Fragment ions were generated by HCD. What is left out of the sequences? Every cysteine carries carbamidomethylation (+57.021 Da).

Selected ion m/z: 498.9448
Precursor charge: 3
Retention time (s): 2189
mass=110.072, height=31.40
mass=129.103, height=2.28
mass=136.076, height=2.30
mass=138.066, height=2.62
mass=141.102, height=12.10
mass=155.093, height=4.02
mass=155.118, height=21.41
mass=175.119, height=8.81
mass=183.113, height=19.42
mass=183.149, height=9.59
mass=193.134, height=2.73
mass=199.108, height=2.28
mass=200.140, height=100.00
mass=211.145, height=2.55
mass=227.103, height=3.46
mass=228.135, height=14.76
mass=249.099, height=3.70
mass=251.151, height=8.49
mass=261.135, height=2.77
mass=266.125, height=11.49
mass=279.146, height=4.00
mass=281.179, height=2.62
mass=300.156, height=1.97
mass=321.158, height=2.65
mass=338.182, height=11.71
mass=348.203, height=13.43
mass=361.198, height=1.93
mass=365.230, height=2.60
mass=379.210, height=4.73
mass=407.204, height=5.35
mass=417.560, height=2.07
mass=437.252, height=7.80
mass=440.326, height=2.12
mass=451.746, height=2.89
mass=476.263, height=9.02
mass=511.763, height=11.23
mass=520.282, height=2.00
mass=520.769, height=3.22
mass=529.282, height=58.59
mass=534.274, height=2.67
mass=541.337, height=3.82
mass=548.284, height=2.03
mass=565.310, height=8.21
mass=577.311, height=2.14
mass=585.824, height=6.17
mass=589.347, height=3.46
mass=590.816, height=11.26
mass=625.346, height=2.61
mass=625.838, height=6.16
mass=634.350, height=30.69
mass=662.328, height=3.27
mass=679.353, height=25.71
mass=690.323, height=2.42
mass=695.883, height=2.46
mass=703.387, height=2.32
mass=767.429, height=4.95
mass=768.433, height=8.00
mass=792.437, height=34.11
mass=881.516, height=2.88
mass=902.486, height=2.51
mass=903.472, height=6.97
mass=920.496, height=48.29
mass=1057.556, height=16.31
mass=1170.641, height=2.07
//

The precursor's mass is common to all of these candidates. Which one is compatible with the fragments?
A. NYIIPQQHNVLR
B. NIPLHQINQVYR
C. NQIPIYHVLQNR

Selected: B, NIPLHQINQVYR.

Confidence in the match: confident, 99%
Fragment matches:
mz,ion
110.072,immonium H
136.076,immonium Y
175.119,y1
183.149,internal IP-CO
200.140,a2
211.145,internal IP
228.135,b2
251.151,internal LH
266.125,internal HQ
321.158,y2-NH3
338.182,y2
348.203,internal PLH
379.210,internal LHQ
437.252,y3
476.263,internal PLHQ
520.769,y8-NH3++
529.282,y8++
548.284,y4-NH3
565.310,y4
577.311,y9-NH3++
585.824,y9++
589.347,internal PLHQI
625.838,y10-NH3++
634.350,y10++
662.328,y5-NH3
679.353,y5
703.387,b6
792.437,y6
903.472,y7-NH3
920.496,y7
1057.556,y8
1170.641,y9